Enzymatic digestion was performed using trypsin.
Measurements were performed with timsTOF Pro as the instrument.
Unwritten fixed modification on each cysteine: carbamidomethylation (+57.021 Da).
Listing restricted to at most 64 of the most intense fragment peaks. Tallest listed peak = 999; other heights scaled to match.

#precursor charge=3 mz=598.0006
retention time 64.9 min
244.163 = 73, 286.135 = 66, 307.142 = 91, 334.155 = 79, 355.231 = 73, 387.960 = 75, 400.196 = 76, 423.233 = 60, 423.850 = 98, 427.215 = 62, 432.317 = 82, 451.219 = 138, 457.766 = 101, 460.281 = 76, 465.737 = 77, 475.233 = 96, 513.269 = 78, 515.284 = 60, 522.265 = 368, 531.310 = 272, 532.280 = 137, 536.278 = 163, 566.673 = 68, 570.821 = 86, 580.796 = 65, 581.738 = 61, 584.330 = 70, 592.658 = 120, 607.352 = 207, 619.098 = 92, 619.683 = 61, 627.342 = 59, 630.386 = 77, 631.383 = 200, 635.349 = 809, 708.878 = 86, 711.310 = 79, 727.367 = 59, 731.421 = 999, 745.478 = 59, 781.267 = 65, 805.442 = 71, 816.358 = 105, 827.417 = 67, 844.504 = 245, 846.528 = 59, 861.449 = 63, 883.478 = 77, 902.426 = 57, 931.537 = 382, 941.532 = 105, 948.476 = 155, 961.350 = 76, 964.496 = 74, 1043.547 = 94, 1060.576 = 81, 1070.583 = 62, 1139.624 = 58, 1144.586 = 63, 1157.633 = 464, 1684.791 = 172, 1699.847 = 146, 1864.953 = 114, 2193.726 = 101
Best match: VHDVAIPESITVAELAK
Probability: 0.99
Other candidates: n/a
Mods: none
Elemental formula: C80H134N20O26
Mass error: +1.2 ppm
Share of listed intensity explained: 59%
Bonds covered: 10 of 16
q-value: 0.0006
Residues whose order the peaks leave open: V1-V4, E14-K17
Annotated peaks: 460.281 [y4], 531.310 [y5], 630.386 [y6], 731.421 [y7], 844.504 [y8], 931.537 [y9], 1060.576 [y10], 1157.633 [y11], 451.219 [b4], 522.265 [b5], 635.349 [b6], 861.449 [b8], 948.476 [b9], 457.766 [y9-NH3^2+], 1139.624 [y11-H2O], 570.821 [y11-NH3^2+], 627.342 [y12-NH3^2+], 334.155 [b3-H2O], 465.737 [b9-H2O^2+], 1043.547 [b10-H2O], 1144.586 [b11-H2O], 423.233 [a4], 607.352 [a6], 427.215 [int IPES]